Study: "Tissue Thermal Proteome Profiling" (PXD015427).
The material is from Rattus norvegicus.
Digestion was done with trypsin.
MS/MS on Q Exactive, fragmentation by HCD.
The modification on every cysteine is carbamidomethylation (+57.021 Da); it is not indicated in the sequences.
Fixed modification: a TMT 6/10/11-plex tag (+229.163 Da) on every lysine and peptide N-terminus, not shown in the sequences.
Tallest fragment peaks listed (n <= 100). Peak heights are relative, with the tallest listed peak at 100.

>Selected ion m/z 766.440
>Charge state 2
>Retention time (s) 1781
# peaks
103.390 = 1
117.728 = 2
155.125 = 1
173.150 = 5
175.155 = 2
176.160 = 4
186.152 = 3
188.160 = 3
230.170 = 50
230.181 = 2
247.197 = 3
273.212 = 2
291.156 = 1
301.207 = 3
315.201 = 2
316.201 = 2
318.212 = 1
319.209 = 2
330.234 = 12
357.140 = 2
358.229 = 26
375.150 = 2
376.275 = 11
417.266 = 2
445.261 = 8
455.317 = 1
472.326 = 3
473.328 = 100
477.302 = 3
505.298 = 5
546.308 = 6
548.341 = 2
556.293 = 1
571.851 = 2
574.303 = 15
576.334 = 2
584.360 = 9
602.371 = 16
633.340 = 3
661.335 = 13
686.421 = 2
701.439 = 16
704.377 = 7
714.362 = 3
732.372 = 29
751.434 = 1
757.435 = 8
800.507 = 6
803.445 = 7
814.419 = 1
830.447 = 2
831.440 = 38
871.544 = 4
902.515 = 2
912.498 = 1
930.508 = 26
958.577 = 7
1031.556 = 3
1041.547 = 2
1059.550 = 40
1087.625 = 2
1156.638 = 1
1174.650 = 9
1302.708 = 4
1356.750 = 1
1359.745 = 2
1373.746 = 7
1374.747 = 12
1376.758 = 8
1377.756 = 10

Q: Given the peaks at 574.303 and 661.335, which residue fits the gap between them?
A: The gap amounts to 87.032; the matching residue is serine (S) at residue mass 87.032.

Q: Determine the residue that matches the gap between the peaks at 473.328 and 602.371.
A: The spacing comes out at 129.043. That corresponds to glutamate (E), residue mass 129.043.

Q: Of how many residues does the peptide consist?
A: Its length is 10 residues.

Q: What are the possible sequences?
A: {"QSESAVVEPK": 0.99}

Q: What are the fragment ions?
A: tag ion 230.170 | a1 330.234 | b1 358.229 | int SESA 375.150 | y1 376.275 | a2 417.266 | b2 445.261 | y2-18 455.317 | y2 473.328 | a3 546.308 | b3-18 556.293 | b3 574.303 | y3-18 584.360 | y3 602.371 | a4 633.340 | b4 661.335 | y4 701.439 | a5 704.377 | b5-18 714.362 | b5 732.372 | precursor-18(2+) 757.435 | y5 800.507 | a6 803.445 | b6-17 814.419 | b6 831.440 | y6 871.544 | a7 902.515 | b7-18 912.498 | b7 930.508 | y7 958.577 | a8 1031.556 | b8-18 1041.547 | b8 1059.550 | y8 1087.625 | y9-18 1156.638 | y9 1174.650

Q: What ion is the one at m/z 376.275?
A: That peak, m/z 376.275, is y1: the last residue (K), charge 1+.